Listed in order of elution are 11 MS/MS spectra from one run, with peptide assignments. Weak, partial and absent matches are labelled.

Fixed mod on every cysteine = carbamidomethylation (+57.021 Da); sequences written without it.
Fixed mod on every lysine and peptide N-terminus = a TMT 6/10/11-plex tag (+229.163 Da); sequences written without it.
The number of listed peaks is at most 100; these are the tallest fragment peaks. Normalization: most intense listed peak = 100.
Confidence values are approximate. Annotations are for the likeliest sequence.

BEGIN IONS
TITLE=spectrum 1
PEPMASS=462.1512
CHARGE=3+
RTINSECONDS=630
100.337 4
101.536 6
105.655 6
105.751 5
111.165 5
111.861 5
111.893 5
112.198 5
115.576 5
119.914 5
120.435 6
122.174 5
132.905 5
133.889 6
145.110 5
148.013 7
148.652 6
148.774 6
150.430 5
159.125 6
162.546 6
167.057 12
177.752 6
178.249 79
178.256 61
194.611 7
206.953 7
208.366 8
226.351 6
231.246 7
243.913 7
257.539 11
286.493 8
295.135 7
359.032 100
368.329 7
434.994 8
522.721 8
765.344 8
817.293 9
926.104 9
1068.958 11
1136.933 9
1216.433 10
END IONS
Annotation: nothing assigned
Candidate: unknown

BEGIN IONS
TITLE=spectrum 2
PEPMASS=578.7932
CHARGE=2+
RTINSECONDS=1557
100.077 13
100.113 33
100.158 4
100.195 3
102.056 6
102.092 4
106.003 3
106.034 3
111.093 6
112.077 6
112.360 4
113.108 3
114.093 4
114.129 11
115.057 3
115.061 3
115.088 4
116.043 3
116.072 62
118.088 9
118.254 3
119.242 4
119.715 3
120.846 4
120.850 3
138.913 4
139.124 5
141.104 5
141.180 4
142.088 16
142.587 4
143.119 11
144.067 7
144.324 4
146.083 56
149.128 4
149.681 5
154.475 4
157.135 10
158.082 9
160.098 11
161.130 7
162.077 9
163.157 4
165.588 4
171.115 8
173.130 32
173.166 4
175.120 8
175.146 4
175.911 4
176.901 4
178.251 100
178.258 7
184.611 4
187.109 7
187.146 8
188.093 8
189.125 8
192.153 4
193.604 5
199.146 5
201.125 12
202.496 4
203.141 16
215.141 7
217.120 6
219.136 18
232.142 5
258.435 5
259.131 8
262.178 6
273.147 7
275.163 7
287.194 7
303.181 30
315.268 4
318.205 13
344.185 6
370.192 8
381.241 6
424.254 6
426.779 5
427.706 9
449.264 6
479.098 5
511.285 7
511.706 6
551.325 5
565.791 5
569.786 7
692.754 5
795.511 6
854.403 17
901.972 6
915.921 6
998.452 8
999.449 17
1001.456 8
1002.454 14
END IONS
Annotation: 175.120: y(1) +R, 232.142: y(2) +G, 303.181: y(3) +A, 287.194: b(1) +G, 424.254: b(2) +H, 511.285: b(3) +S, 370.192: b(6)++ +GGN, 854.403: b(7) +D, 427.706: b(7)++, 569.786: precursor-H2O++
Candidate: GHSGGNDAGR
Certainty: fair
Alternative assignments: nothing close

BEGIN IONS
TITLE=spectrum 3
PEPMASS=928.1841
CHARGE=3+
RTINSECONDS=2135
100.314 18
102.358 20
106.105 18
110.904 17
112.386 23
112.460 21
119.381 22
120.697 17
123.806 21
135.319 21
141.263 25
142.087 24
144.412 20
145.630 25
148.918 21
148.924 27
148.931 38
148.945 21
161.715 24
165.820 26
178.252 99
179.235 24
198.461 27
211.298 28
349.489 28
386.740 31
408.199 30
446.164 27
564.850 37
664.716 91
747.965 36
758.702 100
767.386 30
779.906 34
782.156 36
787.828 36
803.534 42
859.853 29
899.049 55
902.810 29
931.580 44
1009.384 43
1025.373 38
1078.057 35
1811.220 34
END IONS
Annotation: nothing assigned
Candidate: no peptide assigned

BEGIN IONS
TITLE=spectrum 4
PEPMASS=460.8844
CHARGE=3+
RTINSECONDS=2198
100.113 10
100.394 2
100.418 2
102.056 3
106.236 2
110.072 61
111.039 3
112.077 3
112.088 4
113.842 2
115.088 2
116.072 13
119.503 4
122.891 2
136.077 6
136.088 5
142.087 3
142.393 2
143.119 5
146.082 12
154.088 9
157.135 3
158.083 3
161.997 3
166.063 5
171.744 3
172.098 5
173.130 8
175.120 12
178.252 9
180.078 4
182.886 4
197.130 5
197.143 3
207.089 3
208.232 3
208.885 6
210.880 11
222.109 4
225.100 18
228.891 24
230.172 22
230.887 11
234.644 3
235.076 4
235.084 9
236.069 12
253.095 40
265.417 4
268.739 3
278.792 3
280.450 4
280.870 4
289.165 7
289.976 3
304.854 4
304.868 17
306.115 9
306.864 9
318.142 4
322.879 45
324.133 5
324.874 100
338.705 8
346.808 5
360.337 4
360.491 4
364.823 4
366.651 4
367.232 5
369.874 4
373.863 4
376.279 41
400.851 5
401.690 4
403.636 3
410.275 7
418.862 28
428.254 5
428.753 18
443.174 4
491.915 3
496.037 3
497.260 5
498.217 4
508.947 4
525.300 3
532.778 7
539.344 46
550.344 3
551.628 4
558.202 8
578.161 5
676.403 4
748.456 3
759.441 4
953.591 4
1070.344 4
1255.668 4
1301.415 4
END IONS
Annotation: nothing assigned
Candidate: no reliable match

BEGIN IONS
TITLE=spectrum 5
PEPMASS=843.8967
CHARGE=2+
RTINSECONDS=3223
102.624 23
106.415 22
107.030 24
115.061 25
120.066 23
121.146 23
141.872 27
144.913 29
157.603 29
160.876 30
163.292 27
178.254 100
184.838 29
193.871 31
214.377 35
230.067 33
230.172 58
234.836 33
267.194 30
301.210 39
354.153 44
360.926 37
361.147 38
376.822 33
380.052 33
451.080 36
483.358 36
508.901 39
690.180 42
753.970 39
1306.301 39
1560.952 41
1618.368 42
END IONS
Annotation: nothing assigned
Candidate: no reliable match

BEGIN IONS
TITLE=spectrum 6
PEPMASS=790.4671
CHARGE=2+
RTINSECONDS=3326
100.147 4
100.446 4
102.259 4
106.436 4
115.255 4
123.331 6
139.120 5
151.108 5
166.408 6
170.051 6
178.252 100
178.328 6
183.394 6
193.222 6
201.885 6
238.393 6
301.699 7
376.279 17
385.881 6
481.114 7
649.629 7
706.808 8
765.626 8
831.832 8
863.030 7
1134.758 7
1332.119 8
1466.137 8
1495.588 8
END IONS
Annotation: nothing assigned
Candidate: no peptide assigned

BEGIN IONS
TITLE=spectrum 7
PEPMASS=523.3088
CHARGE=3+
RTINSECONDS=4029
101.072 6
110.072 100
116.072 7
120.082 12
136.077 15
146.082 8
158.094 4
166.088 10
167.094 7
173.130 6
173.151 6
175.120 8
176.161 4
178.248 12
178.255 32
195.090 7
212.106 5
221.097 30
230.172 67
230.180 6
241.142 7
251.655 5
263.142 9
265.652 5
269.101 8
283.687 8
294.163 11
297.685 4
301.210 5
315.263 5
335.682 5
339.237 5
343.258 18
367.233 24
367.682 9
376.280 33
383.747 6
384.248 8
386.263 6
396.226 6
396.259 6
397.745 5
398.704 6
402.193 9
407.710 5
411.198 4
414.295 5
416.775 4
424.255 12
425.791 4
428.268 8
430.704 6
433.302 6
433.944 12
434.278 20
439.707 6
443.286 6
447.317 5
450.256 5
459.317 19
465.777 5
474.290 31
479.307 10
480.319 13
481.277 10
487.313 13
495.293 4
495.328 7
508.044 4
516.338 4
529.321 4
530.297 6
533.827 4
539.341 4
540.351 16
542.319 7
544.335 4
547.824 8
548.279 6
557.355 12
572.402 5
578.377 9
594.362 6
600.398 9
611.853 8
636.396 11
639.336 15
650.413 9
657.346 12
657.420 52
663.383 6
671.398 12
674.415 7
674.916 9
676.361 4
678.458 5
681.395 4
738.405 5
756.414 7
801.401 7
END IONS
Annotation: nothing assigned
Candidate: unknown

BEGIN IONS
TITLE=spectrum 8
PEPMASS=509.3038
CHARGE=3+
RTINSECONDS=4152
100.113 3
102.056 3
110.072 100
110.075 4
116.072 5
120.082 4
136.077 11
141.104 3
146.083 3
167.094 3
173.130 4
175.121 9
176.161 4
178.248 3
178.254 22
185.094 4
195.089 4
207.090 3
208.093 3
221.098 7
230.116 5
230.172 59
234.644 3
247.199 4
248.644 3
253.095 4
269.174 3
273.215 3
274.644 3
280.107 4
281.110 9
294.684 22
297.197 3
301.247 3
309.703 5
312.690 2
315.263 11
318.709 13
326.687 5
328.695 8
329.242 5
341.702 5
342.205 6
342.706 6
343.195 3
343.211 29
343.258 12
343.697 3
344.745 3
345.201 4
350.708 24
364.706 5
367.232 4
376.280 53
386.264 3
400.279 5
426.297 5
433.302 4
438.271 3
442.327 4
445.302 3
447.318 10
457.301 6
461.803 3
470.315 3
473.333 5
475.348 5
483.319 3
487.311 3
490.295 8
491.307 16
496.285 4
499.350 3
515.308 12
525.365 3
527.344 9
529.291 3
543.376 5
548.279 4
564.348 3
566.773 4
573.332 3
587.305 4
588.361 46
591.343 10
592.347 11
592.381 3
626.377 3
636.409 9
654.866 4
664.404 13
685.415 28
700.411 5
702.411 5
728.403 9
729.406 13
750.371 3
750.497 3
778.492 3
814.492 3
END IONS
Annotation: nothing assigned
Candidate: unknown

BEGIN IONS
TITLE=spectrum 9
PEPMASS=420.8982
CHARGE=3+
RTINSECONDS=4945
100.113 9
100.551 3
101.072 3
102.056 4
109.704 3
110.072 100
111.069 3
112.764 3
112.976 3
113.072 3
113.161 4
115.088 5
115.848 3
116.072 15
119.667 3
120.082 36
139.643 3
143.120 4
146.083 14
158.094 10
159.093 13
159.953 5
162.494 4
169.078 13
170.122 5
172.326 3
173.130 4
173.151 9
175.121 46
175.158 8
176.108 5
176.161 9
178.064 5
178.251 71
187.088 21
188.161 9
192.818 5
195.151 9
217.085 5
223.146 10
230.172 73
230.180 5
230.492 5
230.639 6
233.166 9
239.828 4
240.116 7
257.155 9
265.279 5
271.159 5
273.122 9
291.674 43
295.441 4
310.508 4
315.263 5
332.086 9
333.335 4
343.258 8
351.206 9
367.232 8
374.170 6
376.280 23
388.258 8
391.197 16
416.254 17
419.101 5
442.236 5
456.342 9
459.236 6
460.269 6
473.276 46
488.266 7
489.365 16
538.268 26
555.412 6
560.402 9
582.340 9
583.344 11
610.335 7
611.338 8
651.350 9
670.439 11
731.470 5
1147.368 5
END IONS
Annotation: 175.121: y(1) +R, 391.197: y(3) +TD, 538.268: y(4) +F, 651.350: y(5) +L, 416.254: b(1) +W, 473.276: b(2) +G, 610.335: b(3) +H, 158.094: y(1)-NH3, 273.122: y(2)-NH3, 374.170: y(3)-NH3, 388.258: a(1), 582.340: a(3), 110.072: imm H, 120.082: imm F, 159.093: imm W, 230.172: cleaved tag
Candidate: WGHLFTDR
Certainty: good
Alternative assignments: nothing close
Precursor error: +9.0 ppm

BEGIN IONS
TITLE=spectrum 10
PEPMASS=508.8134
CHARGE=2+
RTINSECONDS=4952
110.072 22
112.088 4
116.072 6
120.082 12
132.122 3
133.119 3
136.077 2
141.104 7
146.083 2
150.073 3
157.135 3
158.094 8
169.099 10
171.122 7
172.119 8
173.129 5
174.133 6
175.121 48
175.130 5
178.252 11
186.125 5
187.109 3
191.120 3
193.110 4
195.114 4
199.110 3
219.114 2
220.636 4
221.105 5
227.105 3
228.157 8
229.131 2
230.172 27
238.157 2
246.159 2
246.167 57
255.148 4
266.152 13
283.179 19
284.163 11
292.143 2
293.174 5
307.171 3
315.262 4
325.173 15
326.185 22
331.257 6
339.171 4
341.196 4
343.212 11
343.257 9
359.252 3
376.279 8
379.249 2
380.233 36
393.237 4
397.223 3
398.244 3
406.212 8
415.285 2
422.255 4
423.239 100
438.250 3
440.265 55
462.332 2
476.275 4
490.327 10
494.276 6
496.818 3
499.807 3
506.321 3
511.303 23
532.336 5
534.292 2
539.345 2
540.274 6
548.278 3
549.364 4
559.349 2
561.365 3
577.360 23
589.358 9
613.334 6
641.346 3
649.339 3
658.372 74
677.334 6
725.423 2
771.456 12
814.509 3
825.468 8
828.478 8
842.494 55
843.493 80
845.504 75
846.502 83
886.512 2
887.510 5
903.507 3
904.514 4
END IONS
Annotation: 175.121: y(1) +R, 246.159: y(2) +A, 343.212: y(3) +P, 440.265: y(4) +P, 220.636: y(4)++, 511.303: y(5) +A, 343.257: b(1) +I, 506.321: b(2) +Y, 577.360: b(3) +A, 158.094: y(1)-NH3, 229.131: y(2)-NH3, 326.185: y(3)-NH3, 422.255: y(4)-H2O, 423.239: y(4)-NH3, 494.276: y(5)-NH3, 559.349: b(3)-H2O, 315.262: a(1), 549.364: a(3), 499.807: precursor-H2O++, 266.152: int APP, 112.088: imm R-NH3, 136.077: imm Y, 230.172: cleaved tag
Candidate: IYAPPAR
Certainty: speculative
Alternative assignments: IYPAPAR, speculative
The peaks leave doubt about the order of one residue pair.

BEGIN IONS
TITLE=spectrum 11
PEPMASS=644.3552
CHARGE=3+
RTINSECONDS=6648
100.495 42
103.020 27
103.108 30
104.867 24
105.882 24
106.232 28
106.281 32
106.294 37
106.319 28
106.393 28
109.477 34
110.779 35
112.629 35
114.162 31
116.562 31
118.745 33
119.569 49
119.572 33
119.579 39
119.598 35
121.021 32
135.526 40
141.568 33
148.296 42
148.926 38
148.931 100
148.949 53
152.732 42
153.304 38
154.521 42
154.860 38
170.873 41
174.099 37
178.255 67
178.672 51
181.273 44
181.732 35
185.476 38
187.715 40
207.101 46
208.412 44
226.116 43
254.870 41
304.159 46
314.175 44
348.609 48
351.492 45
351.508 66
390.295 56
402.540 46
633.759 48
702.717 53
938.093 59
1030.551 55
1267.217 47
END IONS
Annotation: nothing assigned
Candidate: none found

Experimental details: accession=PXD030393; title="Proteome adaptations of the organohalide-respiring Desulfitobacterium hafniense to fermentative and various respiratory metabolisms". Material from Desulfitobacterium hafniense DCB-2 was analysed. Proteins were subjected to digestion with trypsin. The spectra come from Orbitrap Fusion Lumos, and fragmentation was by HCD.